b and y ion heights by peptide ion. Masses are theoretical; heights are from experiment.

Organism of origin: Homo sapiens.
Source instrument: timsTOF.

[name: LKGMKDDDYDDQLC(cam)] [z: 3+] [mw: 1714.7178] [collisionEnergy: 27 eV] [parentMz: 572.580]
#Product m/z	RA	Annotation
242.186	123	b2
292.133	194	y2
430.248	223	b4
452.216	285	b8²⁺
533.747	311	b9²⁺
558.343	281	b5
591.261	421	b10²⁺
648.774	304	b11²⁺
650.245	194	y5
712.804	1000	b12²⁺
769.346	230	b13²⁺
788.397	126	b7
903.424	155	b8
1424.600	184	b12

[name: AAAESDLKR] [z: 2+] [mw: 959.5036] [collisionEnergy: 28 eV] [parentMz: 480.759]
#Product m/z	RA	Annotation
214.119	87	b3
303.214	83	y2
343.161	55	b4
416.298	95	y3
531.325	324	y4
545.220	74	b6
618.357	1000	y5
658.304	95	b7
747.400	848	y6
786.399	81	b8
818.437	606	y7
889.474	225	y8

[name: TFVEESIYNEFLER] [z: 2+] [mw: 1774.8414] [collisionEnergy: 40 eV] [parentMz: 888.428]
#Product m/z	RA	Annotation
249.123	335	b2
304.162	195	y2
348.192	111	b3
417.246	463	y3
477.234	745	b4
564.314	366	y4
606.277	695	b5
693.309	540	b6
693.357	181	y5
806.393	151	b7
807.400	678	y6
969.456	208	b8
970.463	1000	y7
1083.499	171	b9
1083.547	168	y8
1170.579	547	y9
1212.542	148	b10
1299.622	258	y10
1359.610	70	b11
1428.664	161	y11
1472.694	262	b12
1527.733	208	y12

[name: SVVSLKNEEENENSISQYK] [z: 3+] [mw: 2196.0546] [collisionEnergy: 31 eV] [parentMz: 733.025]
#Product m/z	RA	Annotation
286.176	396	b3
310.176	209	y2
373.208	427	b4
420.217	577	y7²⁺
438.235	177	y3
486.292	618	b5
525.267	382	y4
541.759	473	y9²⁺
558.283	350	b10²⁺
606.281	332	y10²⁺
615.304	1000	b11²⁺
638.351	550	y5
679.825	623	b12²⁺
725.383	391	y6
780.363	227	b14²⁺
839.426	396	y7
856.392	382	y14²⁺
857.473	191	b8
880.421	845	b16²⁺
944.450	400	b17²⁺
956.450	409	y16²⁺
968.468	323	y8
986.515	309	b9
1005.984	977	y17²⁺
1025.982	341	b18²⁺
1082.511	295	y9
1115.558	341	b10
1211.554	350	y10
1358.643	368	b12
1469.639	150	y12